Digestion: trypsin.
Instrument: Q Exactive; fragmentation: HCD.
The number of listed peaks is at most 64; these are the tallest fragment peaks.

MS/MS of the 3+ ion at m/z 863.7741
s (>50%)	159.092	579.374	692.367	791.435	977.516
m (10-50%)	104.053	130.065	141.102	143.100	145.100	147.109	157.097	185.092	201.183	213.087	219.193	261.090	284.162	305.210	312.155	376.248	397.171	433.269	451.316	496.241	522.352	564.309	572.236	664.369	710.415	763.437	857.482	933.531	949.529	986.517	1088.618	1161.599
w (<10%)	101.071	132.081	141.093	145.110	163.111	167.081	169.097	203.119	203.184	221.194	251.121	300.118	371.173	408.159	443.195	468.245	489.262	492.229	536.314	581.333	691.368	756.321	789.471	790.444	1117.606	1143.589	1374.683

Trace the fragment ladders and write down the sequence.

The neutral mass of the precursor (m/z 863.7741, 3+) is 2588.300 Da.

Starting from water plus a proton (19.018), the y series reads from the C-terminus:
y1 451.316: +432.298 = K(+304.21)
y2 522.352: +71.036 = A
y3 579.374: +57.022 = G
y4 710.415: +131.041 = M
y5 857.482: +147.067 = F
y6 986.517: +129.035 = E
Gap between the last y ion and the whole peptide (MH+): 1602.79 = a stretch of undetermined residues

b ions: N-terminus first, starting mass one proton (1.007):
b1 376.248: +375.241 = A with the terminal +304.21
b2 433.269: +57.021 = G
b3 564.309: +131.040 = M
b4 692.367: +128.058 = Q
b5 791.435: +99.068 = V
b6 977.516: +186.081 = W
b8 1161.599: +184.083 = a gap that fits P + S (order open)

Given the precursor mass, the b ion at 1161.599 and the y ion at 986.517 break bonds that are 442.20 apart: a stretch of undetermined residues

Putting the steps together: [+304.2054]-AGMQVW<gap 184.083><gap 442.20>EFMGAK[+304.2054]. This is not a full sequence.

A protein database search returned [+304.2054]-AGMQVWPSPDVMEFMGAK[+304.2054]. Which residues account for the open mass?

Gap 184.083 -> PS (184.085)
Gap 442.20 -> PDVM (442.189)
Its calculated mass is 2588.305 Da, and the precursor gives 2588.300.

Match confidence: high
Peaks accounted for: imm Q 101.071, imm M 104.053, PS-CO internal 157.097, imm W 159.092, PS-H2O internal 167.081, PS internal 185.092, PD internal 213.087, ME internal 261.090, SPD internal 300.118, whole tag 305.210, PDV internal 312.155, WPS internal 371.173, b1 376.248, PSPD internal 397.171, MEF internal 408.159, b2 433.269, PDVM internal 443.195, y1 451.316, PSPDV internal 496.241, y2 522.352, a3 536.314, b3 564.309, PDVME internal 572.236, y3 579.374, a4 664.369, b4 692.367, y4 710.415, a5 763.437, b5 791.435, y5 857.482, b6 977.516, y6 986.517, b8-H2O 1143.589, b8 1161.599